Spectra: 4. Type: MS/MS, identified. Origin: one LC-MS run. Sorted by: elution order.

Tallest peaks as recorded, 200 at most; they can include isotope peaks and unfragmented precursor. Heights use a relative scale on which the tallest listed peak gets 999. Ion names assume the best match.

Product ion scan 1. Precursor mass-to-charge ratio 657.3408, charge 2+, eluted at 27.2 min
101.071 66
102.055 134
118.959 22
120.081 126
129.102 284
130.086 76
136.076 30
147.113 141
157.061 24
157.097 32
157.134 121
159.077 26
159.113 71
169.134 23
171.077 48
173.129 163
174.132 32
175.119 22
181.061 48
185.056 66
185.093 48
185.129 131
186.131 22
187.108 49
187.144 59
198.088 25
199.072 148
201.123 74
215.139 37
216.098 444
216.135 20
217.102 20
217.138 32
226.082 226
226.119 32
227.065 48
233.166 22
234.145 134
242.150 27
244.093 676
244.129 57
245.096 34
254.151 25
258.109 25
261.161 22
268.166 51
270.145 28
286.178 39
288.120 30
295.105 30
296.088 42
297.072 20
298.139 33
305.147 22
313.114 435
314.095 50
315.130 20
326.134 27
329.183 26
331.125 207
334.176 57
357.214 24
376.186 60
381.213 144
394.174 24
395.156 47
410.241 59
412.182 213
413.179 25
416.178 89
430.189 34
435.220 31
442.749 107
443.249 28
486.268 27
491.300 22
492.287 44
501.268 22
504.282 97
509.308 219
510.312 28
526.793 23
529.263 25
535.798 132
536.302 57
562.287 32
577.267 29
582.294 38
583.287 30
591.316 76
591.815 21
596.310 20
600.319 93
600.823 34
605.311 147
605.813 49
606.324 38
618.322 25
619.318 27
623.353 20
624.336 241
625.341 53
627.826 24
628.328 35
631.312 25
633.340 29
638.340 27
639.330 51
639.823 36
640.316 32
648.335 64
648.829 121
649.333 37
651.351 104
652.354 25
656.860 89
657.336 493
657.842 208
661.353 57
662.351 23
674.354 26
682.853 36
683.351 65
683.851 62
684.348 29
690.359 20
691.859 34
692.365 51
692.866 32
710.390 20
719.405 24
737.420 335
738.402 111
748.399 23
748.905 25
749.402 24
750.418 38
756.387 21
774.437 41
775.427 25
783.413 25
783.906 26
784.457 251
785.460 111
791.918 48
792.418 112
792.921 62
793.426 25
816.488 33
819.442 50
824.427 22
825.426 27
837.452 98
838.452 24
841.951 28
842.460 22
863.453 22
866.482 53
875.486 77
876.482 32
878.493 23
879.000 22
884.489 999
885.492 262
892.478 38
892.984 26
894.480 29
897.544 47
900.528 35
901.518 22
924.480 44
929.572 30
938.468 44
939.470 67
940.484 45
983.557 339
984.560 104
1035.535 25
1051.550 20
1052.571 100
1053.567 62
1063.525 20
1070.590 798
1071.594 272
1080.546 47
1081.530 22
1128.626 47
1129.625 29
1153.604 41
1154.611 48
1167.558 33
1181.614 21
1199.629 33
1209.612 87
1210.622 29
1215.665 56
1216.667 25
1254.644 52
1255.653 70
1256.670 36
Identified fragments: 102.055 imm E, 120.081 imm F, 129.102 y1-18, 130.086 y1-17, 147.113 y1, 159.113 internal SV-28, 187.108 internal SV, 216.098 a2, 216.135 y2-18, 217.102 a2 13C, 226.082 b2-18, 227.065 b2-17, 233.166 internal FL-28, 234.145 y2, 244.093 b2, 244.129 internal DK, 245.096 b2 13C, 261.161 internal FL, 313.114 b3-18, 314.095 b3-17, 331.125 b3, 334.176 internal SVF, 357.214 internal LDK, 376.186 internal FLD, 381.213 y3, 412.182 b4-18, 430.189 b4, 442.749 y7(2+), 443.249 y7(2+) 13C, 491.300 y4-18, 492.287 y8(2+), 504.282 internal FLDK, 509.308 y4, 510.312 y4 13C, 526.793 y9-18(2+), 535.798 y9(2+), 536.302 y9(2+) 13C, 577.267 b5, 591.316 y10-18(2+), 591.815 y10-18(2+) 13C, 600.319 y10(2+), 600.823 y10(2+) 13C, 606.324 y5-18, 624.336 y5, 625.341 y5 13C, 648.335 precursor-18(2+), 648.829 precursor-17(2+), 649.333 precursor-17(2+) 13C, 719.405 y6-18, 737.420 y6, 866.482 y7-18, 884.489 y7, 885.492 y7 13C, 983.557 y8, 984.560 y8 13C, 1052.571 y9-18, 1053.567 y9-18 13C, 1070.590 y9, 1071.594 y9 13C, 1080.546 b9, 1181.614 y10-18, 1199.629 y10
Match: NESVFLDKFSK, 99%
Mass error: +0.6 ppm
Neutral mass: 1312.667 Da
Probable co-eluting peptide: LATVSIQTTINNKFNSSK (3+, m/z 656.03): 185.129 b2, 286.178 b3, 435.220 y4, 824.427 y7, 938.468 y8, 1051.550 y9

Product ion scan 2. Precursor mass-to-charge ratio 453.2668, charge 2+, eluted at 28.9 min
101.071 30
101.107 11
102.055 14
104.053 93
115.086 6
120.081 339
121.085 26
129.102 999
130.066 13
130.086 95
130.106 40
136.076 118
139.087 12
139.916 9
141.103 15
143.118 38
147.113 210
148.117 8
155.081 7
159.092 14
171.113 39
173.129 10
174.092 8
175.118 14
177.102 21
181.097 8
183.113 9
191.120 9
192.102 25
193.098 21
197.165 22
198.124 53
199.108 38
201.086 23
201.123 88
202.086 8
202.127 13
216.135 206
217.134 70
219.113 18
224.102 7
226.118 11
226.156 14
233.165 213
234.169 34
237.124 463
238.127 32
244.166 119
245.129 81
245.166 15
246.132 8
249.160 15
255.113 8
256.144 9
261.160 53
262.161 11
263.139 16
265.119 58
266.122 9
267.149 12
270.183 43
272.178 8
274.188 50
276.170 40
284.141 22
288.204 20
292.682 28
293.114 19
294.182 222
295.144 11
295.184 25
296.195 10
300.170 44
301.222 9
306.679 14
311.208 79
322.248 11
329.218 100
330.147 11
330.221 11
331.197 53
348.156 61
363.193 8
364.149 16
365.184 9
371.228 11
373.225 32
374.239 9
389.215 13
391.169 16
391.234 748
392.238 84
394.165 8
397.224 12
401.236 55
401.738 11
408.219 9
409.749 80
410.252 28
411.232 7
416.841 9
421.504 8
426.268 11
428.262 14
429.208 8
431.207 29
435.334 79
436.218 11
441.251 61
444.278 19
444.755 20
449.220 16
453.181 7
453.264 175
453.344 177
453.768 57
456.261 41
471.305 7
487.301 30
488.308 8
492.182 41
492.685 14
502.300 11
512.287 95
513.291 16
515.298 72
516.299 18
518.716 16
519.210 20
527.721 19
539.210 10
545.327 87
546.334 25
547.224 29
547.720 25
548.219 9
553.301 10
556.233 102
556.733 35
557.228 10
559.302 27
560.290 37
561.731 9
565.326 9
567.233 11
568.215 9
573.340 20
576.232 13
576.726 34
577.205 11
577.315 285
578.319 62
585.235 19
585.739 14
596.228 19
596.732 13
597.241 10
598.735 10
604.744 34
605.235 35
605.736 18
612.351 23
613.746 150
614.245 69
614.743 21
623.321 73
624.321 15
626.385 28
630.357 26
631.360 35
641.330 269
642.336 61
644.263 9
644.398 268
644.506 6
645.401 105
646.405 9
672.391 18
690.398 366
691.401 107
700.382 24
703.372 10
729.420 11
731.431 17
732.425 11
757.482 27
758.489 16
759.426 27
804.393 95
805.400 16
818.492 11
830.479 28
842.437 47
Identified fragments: 101.107 imm K, 120.081 imm F, 121.085 imm F 13C, 129.102 y1-18, 130.086 y1-17, 130.106 y1-18 13C, 147.113 y1, 148.117 y1 13C, 159.092 imm W, 198.124 b2-18, 199.108 b2-17, 216.135 b2, 276.170 y2-18, 294.182 y2, 295.184 y2 13C, 301.222 a3, 306.679 b5(2+), 311.208 b3-18, 329.218 b3, 330.221 b3 13C, 373.225 y3-18, 391.234 y3, 392.238 y3 13C, 397.224 internal LWP, 401.236 y6-17(2+), 401.738 y6-17(2+) 13C, 409.749 y6(2+), 410.252 y6(2+) 13C, 431.207 internal WPF, 444.755 precursor-17(2+), 453.264 precursor(2+), 453.768 precursor(2+) 13C, 487.301 a4, 488.308 a4 13C, 515.298 b4, 516.299 b4 13C, 559.302 y4-18, 560.290 y4-17, 577.315 y4, 578.319 y4 13C, 612.351 b5, 690.398 y5, 691.401 y5 13C, 759.426 b6, 818.492 y6
Match: SKLWPFK, 99%
Mass error: +2.2 ppm
Neutral mass: 904.519 Da

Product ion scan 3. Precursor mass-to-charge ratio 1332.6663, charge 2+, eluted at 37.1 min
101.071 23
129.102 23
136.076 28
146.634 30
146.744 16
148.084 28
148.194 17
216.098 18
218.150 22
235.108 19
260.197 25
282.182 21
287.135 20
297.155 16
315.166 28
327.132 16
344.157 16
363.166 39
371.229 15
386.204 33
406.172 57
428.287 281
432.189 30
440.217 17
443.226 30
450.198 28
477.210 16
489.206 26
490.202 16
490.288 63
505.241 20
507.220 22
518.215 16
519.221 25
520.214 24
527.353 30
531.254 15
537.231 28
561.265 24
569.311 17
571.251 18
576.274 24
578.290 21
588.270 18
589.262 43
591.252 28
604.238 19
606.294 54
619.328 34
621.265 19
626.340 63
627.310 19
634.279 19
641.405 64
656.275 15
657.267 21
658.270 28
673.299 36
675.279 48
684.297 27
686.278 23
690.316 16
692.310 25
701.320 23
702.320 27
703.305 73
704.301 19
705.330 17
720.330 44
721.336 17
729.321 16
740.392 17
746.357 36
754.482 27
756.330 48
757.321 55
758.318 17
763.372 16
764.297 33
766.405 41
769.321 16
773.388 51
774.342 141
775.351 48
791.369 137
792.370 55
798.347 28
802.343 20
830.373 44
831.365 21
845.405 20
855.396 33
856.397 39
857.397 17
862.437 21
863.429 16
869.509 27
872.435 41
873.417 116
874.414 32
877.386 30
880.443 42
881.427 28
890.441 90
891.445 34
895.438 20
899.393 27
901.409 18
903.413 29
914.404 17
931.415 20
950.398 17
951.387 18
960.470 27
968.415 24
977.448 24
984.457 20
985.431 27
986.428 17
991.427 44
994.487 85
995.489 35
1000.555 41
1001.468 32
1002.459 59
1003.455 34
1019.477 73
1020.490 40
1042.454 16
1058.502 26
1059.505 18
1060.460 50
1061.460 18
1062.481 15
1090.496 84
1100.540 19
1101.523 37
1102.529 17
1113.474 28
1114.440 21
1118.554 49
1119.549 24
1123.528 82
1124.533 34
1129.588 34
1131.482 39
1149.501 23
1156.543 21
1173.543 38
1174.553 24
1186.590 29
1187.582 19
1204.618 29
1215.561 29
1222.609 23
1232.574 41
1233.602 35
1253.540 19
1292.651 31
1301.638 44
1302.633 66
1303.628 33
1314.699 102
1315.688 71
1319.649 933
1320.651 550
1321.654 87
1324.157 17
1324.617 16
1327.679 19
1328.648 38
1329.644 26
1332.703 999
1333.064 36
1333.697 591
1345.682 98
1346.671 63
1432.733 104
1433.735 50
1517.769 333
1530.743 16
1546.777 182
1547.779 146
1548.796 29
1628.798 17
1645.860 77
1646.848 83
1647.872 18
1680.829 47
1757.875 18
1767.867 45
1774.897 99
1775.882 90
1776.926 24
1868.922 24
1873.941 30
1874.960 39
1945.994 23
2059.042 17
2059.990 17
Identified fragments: 129.102 y1-18, 136.076 imm Y, 216.098 internal TN, 260.197 y2, 287.135 internal TNA, 297.155 b3-18, 315.166 b3, 344.157 internal TNAG, 371.229 y3-18, 386.204 b4, 406.172 internal NAGY, 440.217 internal PVEN, 443.226 b5, 490.288 y4, 578.290 a6, 588.270 b6-18, 589.262 b6-17, 606.294 b6, 619.328 y5, 702.320 b7-18, 703.305 b7-17, 704.301 b7-17 13C, 720.330 b7, 721.336 b7 13C, 763.372 a8, 766.405 y6, 774.342 b8-17, 775.351 b8-17 13C, 791.369 b8, 792.370 b8 13C, 862.437 y7-18, 863.429 y7-17, 872.435 b9-18, 873.417 b9-17, 874.414 b9-17 13C, 880.443 y7, 890.441 b9, 891.445 b9 13C, 977.448 y8-17, 994.487 y8, 995.489 y8 13C, 1001.468 b10-18, 1002.459 b10-17, 1003.455 b10-17 13C, 1019.477 b10, 1100.540 b11-18, 1101.523 b11-17, 1102.529 b11-17 13C, 1118.554 b11, 1119.549 b11 13C, 1123.528 y9, 1124.533 y9 13C, 1215.561 b12-17, 1222.609 y10, 1232.574 b12, 1301.638 y11-18, 1302.633 y11-17, 1303.628 y11-17 13C, 1319.649 y11, 1320.651 y11 13C, 1321.654 y11 13C2, 1324.157 precursor-17(2+), 1327.679 b13-18, 1328.648 b13-17, 1329.644 b13-17 13C, 1345.682 b13, 1432.733 y12, 1433.735 y12 13C, 1546.777 y13, 1547.779 y13 13C, 1628.798 y14-17, 1645.860 y14, 1757.875 y15-17, 1767.867 b17-17, 1774.897 y15, 1873.941 y16, 2059.042 y18
Match: VTNAGYNAVEVNIPVENNFETELK, 99%
Mass error: +3.8 ppm
Neutral mass: 2663.318 Da

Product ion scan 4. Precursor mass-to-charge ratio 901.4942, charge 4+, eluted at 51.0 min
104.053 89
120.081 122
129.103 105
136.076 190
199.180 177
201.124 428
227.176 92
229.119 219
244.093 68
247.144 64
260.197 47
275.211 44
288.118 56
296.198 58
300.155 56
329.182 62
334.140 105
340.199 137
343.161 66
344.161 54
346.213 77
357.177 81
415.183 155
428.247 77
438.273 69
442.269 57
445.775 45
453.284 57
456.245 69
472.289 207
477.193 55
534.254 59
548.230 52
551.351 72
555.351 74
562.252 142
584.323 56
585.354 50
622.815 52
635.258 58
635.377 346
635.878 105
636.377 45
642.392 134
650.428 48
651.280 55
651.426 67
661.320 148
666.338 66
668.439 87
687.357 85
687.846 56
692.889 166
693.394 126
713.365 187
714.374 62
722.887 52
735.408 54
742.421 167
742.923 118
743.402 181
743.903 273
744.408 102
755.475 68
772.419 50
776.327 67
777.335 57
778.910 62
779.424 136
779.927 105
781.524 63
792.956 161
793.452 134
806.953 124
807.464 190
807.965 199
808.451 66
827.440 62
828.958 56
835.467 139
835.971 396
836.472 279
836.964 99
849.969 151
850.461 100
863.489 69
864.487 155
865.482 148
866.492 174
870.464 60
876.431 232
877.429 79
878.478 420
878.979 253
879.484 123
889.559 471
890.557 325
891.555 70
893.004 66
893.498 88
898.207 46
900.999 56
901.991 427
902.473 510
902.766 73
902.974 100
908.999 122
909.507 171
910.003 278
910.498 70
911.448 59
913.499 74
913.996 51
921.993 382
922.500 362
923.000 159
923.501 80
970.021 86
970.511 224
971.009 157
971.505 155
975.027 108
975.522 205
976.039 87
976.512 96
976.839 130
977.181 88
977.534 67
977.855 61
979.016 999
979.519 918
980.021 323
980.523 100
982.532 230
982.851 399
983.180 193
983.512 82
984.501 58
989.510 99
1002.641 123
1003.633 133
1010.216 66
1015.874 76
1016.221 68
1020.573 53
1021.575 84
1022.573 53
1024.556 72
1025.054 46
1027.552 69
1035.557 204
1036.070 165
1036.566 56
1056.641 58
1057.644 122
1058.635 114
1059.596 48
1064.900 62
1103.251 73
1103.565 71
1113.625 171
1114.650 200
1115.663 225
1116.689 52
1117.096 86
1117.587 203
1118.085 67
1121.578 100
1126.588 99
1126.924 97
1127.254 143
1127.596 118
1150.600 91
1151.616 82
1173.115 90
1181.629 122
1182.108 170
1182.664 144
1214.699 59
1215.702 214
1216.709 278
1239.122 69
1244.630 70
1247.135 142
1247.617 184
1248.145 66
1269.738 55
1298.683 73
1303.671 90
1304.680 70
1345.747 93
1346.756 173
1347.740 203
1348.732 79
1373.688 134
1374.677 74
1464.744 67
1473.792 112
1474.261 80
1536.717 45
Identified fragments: 104.053 imm M, 120.081 imm F, 129.103 y1-18, 136.076 imm Y, 199.180 a2, 227.176 b2, 275.211 y2, 296.198 b3-18, 438.273 y3, 551.351 y4, 555.351 b5, 635.377 b11(2+), 635.878 b11(2+) 13C, 636.377 b11(2+) 13C2, 650.428 y5, 668.439 b6, 743.402 b13(2+), 743.903 b13(2+) 13C, 744.408 b13(2+) 13C2, 778.910 b14(2+), 781.524 b7, 806.953 y15(2+), 835.467 y16(2+), 889.559 y8, 890.557 y8 13C, 891.555 y8 13C2, 908.999 y17(2+), 909.507 y17(2+) 13C, 910.003 y17(2+) 13C2, 910.498 y17(2+) 13C3, 1002.641 y9, 1035.557 b19-18(2+), 1059.596 y20(2+), 1117.096 y21(2+), 1121.578 b21-18(2+), 1244.630 b23(2+), 1269.738 b11
Match: LISLQLIKNDMTDAVMFGPDGNNLLPAAVLYKK, 90%
Mass error: +6.2 ppm
Neutral mass: 3601.948 Da
Probable co-eluting peptide: IGADVMTGPLSSIEGLLK (2+, m/z 900.99): 260.197 y2, 357.177 b4, 456.245 b5, 1056.641 y10, 1214.699 y12, 1345.747 y13

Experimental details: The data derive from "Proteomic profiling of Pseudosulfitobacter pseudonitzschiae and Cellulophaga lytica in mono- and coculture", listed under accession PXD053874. Organisms in this study: Cellulophaga lytica and Pseudosulfitobacter pseudonitzschiae. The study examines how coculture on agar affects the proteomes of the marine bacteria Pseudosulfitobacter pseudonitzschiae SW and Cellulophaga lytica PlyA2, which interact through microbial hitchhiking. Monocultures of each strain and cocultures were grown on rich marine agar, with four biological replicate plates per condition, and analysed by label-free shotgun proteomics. Sample details: material: cells from agar colonies; medium: RMAR agar (1.2% agar). Enzyme used for proteolysis: trypsin. The peptide ions were fragmented by HCD; the mass spectrometer was Orbitrap Exploris 480.